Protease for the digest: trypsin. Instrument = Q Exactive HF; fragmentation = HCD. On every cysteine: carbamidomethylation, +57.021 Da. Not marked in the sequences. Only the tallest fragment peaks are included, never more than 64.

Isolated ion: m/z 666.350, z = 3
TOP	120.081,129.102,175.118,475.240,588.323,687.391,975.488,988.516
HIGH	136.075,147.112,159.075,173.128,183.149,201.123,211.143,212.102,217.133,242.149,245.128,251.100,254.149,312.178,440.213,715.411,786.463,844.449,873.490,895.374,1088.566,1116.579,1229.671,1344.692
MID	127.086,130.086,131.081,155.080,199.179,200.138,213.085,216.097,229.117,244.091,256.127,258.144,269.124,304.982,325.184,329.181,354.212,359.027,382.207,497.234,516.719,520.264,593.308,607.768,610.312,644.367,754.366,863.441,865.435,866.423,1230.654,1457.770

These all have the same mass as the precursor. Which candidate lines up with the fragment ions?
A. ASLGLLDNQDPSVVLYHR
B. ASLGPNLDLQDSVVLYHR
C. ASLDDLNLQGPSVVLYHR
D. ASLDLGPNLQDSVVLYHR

B - ASLGPNLDLQDSVVLYHR.

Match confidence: 99%
Assigned peaks:
y1 175.12
y2 312.18
y3 475.24
y4 588.32
y5 687.39
y6 786.46
y7 873.49
y8 988.52
y9 1116.58
y10 1229.67
y11 1344.69
y12 1457.77
y15++ 863.44
b2 159.08
b4 329.18
b3-H2O 254.15
a2 131.08
internal GP-CO 127.09
internal GP 155.08
internal SL-CO 173.13
internal SL 201.12
internal PN 212.10
internal QD-CO 216.10
internal LD 229.12
internal LQ 242.15
internal QD 244.09
internal SLG 258.14
internal GPN 269.12
internal PNL 325.18
internal LGPN 382.21
internal PNLD 440.21
immonium Y 136.08